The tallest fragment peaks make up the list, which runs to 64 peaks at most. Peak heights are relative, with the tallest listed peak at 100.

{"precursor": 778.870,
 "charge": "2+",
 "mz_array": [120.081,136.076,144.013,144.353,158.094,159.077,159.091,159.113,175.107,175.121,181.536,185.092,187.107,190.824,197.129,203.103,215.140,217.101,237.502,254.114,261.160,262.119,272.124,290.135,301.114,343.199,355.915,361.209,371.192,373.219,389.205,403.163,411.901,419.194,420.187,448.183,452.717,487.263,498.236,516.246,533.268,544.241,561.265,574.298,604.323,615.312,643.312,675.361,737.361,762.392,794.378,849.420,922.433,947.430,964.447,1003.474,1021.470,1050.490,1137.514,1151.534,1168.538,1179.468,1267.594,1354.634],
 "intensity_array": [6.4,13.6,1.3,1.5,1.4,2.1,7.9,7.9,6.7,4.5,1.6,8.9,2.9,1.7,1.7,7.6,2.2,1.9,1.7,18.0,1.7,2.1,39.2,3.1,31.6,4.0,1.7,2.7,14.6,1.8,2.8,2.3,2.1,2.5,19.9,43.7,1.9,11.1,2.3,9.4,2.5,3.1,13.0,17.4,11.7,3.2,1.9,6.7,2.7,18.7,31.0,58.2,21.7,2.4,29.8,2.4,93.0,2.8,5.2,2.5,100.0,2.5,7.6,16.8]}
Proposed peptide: TTSVFGN[+0.9840]SSAGPQFR (99%)
PTMs: deamidation on N7 | Formula: C67H101N19O24 | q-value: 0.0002 | Precursor neutral mass: 1555.725 Da
Explained peaks:
120.081 → F immonium
158.094 → y1-NH3
159.077 → internal SA
159.113 → internal SV-CO
175.107 → a2
175.121 → y1
185.092 → b2-H2O
187.107 → internal SV
203.103 → b2
272.124 → b3-H2O
290.135 → b3
361.209 → a4
371.192 → b4-H2O
389.205 → b4
419.194 → internal VFGN[+0.9840]
604.323 → y5
675.361 → y6
762.392 → y7
849.420 → y8
947.430 → y9-NH3
964.447 → y9
1003.474 → y10-H2O
1021.470 → y10
1151.534 → y11-NH3
1168.538 → y11
1267.594 → y12
1354.634 → y13

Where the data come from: Species in the dataset: Spodoptera frugiperda and Trichoplusia ni. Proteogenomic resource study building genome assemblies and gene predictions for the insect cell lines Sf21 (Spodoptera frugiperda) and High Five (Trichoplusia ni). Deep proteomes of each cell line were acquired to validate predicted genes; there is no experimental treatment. Sample details: strain: High Five; material: cells; extract: tryptic peptides, high pH reversed-phase prefractionated; method: MaxQuant Andromeda peak list, HCD FTMS. Proteins were digested with trypsin. Fragment peaks have been charge-reduced to 1+ wherever their charge could be determined.